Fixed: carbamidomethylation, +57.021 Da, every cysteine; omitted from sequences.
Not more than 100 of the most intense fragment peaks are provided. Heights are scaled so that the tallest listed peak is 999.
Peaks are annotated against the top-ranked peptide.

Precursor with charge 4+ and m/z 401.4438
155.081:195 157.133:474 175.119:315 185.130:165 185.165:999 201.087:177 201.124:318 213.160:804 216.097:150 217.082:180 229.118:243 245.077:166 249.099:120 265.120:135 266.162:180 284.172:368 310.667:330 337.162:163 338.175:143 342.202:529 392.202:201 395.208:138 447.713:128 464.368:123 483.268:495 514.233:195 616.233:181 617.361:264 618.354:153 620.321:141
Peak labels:
185.17 a2
201.09 int. EA
201.12 int. VE-CO
213.16 b2
217.08 int. DE-CO
229.12 int. VE
245.08 int. DE
266.16 y2-H2O
284.17 y2
310.67 y5(2+)
337.16 int. HAQ
342.20 b3
392.20 y6(2+)
395.21 y3-NH3
447.71 y7-H2O(2+)
483.27 y4
514.23 y8(2+)
620.32 y5
Peptide call: IVEAYDEYHAQHK
Posterior probability: 99%
Modifications: none
Bonds covered: 7 of 12
From protein: PhoH-like protein (phoL, Q1LR88)
Protein's organism: Cupriavidus metallidurans

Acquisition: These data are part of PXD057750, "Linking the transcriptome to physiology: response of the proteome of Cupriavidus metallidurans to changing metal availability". Origin (species): Cupriavidus metallidurans CH34. Sample details: medium: Tris-buffered mineral salt medium with sodium gluconate. Digestion of the proteins employed trypsin. Measured on Orbitrap Exploris 480 (HCD).